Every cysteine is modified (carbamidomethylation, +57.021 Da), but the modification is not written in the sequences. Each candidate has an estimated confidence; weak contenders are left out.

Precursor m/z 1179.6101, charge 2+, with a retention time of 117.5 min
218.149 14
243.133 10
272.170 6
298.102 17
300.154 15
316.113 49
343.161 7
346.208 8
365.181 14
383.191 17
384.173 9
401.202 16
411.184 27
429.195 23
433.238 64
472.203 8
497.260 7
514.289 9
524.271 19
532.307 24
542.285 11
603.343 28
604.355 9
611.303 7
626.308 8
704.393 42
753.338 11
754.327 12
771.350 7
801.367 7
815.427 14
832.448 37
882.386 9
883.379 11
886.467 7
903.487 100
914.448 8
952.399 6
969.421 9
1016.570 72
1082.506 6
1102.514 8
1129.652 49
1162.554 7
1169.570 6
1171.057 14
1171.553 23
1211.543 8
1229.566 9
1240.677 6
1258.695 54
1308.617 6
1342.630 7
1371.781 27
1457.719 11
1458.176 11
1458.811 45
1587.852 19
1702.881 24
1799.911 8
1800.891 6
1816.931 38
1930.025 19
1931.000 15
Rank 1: EGEILNDESLELLAQTAVSQAK 0.99
Elemental formula: C100H168N26O39 | Calculated monoisotopic mass: 2357.1962 Da | Mass error: +4.0 ppm | Share of listed intensity explained: 80% | Cleavages seen: 18 of 21 | Taxon: Bacillus atrophaeus
Matched peaks: 218.149: y2 | 243.133: int EI | 298.102: b3-H2O | 300.154: int GEI | 316.113: b3 | 343.161: int LND | 346.208: y3 | 401.202: a4 | 411.184: b4-H2O | 429.195: b4 | 433.238: y4 | 472.203: int LNDE | 514.289: a5 | 524.271: b5-H2O | 532.307: y5 | 542.285: b5 | 603.343: y6 | 704.393: y7 | 753.338: b7-H2O | 754.327: b7-NH3 | 771.350: b7 | 815.427: y8-NH3 | 832.448: y8 | 882.386: b8-H2O | 886.467: y9-NH3 | 903.487: y9 | 969.421: b9-H2O | 1016.570: y10 | 1082.506: b10-H2O | 1129.652: y11 | 1211.543: b11-H2O | 1240.677: y12-H2O | 1258.695: y12 | 1342.630: b12 | 1371.781: y13 | 1458.811: y14 | 1587.852: y15 | 1702.881: y16 | 1799.911: y17-NH3 | 1816.931: y17

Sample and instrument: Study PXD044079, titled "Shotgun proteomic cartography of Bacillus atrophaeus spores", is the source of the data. This sample is of Bacillus atrophaeus ATCC 9372 origin. Conditions of this sample: strain: ATCC 9372; material: spores; extract: SDS-PAGE single band, trypsin digest. Protease for the digest: trypsin. Spectra were acquired on Q Exactive HF.